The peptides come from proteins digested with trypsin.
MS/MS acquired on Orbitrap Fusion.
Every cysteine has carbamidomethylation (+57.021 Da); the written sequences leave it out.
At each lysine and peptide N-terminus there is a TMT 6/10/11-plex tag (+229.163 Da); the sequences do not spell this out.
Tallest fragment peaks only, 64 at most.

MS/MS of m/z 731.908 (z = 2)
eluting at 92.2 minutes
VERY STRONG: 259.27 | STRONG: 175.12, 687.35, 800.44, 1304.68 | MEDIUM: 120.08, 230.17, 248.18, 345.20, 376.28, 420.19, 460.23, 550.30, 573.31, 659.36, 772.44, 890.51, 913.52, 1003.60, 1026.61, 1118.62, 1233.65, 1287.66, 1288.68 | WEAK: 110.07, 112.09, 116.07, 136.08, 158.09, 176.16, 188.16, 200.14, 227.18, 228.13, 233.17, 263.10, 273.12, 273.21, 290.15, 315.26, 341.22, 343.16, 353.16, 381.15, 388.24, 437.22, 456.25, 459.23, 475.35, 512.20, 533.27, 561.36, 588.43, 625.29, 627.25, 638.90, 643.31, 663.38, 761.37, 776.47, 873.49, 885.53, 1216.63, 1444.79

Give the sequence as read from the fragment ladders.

Since the precursor at m/z 731.908 has charge 2+, its neutral mass is 1461.801 Da.

y ladder, starting at 19.018 for water plus a proton, read from the C-terminus:
y1 175.12: +156.10 = R
y2 290.15: +115.03 = D
y3 437.22: +147.07 = F
y4 550.30: +113.08 = L/I
y5 663.38: +113.08 = L/I
y6 776.47: +113.09 = L/I
y7 890.51: +114.04 = N
y8 1003.60: +113.09 = L/I
y9 1118.62: +115.02 = D
From the last y ion up to MH+: 344.19 = D with the terminal +229.16

Here is the b series, read from the N-terminus and starting from a proton (1.007):
b1 345.20: +344.19 = D with the terminal +229.16
b2 460.23: +115.03 = D
b3 573.31: +113.08 = L/I
b4 687.35: +114.04 = N
b5 800.44: +113.09 = L/I
b6 913.52: +113.08 = L/I
b7 1026.61: +113.09 = L/I
Mass difference, last b ion to MH+ minus H2O: 418.19 = residues not identified by this step

The spectrum is assigned to DDLNIILFDR, calculated mass 1461.803 Da. The ladders do not distinguish L from I.

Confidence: 99%
Annotated peaks: 175.12 y_1; 290.15 y_2; 437.22 y_3; 550.30 y_4; 663.38 y_5; 776.47 y_6; 890.51 y_7; 1003.60 y_8; 1118.62 y_9; 345.20 b_1; 460.23 b_2; 573.31 b_3; 687.35 b_4; 800.44 b_5; 913.52 b_6; 1026.61 b_7; 158.09 y_1-NH3; 273.12 y_2-NH3; 420.19 y_3-NH3; 533.27 y_4-NH3; 873.49 y_7-NH3; 659.36 a_4; 772.44 a_5; 885.53 a_6; 200.14 int LN-CO; 227.18 int II; 228.13 int LN; 263.10 int FD; 341.22 int LNI; 343.16 int DLN; 456.25 int DLNI; 112.09 imm R-NH3; 120.08 imm F; 230.17 cleaved tag